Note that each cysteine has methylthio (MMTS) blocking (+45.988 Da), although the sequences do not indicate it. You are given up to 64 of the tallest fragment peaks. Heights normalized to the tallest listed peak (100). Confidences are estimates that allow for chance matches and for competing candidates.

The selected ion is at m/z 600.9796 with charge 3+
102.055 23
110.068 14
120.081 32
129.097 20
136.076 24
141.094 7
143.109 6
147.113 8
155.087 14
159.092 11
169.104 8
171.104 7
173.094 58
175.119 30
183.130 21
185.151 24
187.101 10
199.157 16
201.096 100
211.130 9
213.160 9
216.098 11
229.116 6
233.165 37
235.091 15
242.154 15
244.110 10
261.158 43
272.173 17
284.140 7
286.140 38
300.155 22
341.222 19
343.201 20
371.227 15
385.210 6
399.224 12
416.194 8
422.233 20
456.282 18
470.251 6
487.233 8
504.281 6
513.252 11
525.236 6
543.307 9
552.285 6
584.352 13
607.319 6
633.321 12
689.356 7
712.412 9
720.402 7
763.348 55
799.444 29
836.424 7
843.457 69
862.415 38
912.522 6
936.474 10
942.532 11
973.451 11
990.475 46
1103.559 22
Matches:
  AEVLGDIIQVYSGSHGR | highly likely, 90%
PTMs: none
Formula: C78H125N23O26
Error: +0.2 ppm
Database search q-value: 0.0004
Protein: Nucleolar RNA helicase 2 (LOC423693, A0A8V0ZTR5)
Location: 359-375
Species: Gallus gallus
Observed mass: 1799.917 Da
Order not shown by the fragments: A1-V3, L4-I7, Y11-S12, G13-G16
Peak labels: 102.055 [imm. E], 136.076 [imm. Y], 173.094 [a2], 175.119 [y1], 286.140 [internal-LGD], 300.155 [b3], 385.210 [internal-VLGD], 399.224 [internal-EVLG], 487.233 [y9-NH3²⁺], 504.281 [internal-IQVY], 513.252 [y5], 552.285 [y10²⁺], 763.348 [y7], 862.415 [y8], 973.451 [y9-NH3], 990.475 [y9], 1103.559 [y10]

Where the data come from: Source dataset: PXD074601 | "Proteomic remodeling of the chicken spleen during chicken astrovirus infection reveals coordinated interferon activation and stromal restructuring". The sample was obtained from Gallus gallus. Sample conditions: strain: specific-pathogen-free White Leghorn; material: spleen; time: 4 days post-infection. The protease used was trypsin. Spectra were acquired on Q Exactive.